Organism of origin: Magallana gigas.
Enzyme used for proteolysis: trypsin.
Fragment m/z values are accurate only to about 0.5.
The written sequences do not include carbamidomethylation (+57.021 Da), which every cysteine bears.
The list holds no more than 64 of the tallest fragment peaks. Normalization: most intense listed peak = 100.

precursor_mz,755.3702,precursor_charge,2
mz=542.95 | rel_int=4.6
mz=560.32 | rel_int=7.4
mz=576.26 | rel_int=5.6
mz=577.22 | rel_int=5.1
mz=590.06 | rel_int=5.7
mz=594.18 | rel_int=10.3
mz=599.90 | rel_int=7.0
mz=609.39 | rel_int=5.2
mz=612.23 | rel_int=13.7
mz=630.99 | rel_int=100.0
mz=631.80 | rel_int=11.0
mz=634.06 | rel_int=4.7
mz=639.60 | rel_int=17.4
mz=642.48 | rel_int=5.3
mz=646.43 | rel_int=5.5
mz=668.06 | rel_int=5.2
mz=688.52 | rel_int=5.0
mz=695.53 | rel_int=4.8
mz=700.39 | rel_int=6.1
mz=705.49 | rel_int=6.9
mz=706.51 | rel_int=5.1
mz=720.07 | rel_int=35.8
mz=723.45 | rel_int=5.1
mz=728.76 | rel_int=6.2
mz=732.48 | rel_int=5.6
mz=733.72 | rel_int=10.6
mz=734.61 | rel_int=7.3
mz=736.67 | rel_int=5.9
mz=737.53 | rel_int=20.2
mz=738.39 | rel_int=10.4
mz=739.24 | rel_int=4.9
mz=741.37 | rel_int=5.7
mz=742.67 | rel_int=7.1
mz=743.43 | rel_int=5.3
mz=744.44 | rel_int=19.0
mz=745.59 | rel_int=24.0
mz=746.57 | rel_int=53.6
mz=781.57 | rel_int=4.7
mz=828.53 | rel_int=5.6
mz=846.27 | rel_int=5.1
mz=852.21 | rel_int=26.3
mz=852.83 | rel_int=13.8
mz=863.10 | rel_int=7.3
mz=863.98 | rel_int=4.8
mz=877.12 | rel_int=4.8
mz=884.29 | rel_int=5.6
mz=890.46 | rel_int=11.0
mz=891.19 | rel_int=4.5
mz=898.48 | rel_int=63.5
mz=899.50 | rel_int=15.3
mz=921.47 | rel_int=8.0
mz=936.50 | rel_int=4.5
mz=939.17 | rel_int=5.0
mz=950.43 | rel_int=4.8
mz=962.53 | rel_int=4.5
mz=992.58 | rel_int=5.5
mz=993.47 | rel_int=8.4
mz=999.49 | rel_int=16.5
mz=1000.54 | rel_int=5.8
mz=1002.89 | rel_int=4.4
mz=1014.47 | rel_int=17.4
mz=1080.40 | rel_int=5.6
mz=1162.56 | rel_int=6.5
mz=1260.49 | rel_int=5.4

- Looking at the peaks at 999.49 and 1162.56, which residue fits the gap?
  The observed gap, 163.07, agrees with the residue mass of tyrosine (Y), 163.06.

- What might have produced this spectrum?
  #1 SMEYTPLQSNALR	99%

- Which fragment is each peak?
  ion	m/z
y8	898.48
precursor-18^2+	746.57
y9	999.49
y8 M+1	899.50
b5	612.23
b5-18	594.18
y5	560.32
y10	1162.56
y9 M+1	1000.54
b8	950.43

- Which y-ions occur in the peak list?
  y5, y8, y9 and y10.

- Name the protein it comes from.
  Dedicator of cytokinesis protein 6 (CGI_10004417, K1RYN0), residues 1409 to 1421.

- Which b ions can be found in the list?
  b5 and b8.